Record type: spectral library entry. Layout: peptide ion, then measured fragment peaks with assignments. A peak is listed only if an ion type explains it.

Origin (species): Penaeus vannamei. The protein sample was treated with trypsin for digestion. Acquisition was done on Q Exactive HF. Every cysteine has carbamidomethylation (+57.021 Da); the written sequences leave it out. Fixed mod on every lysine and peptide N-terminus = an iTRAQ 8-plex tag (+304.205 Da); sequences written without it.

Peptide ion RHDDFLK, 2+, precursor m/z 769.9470
BEGIN PEAKS
(110.0715; 999) [immonium H]
(828.4253; 978) [b4]
(451.3145; 938) [y1]
(761.4387; 564) [precursor-NH3++]
(713.3943; 562) [b3]
(305.2093; 449) [tag ion]
(711.4724; 419) [y3]
(461.3107; 335) [b1]
(1088.5769; 301) [b6]
(414.7159; 224) [b4++]
(760.9376; 218) [precursor-H2O++]
(1060.5785; 206) [y6-H2O]
(488.2534; 196) [b5++]
(696.3725; 196) [b3-NH3]
(811.4050; 189) [b4-NH3]
END PEAKS
Chance of being right: 0.95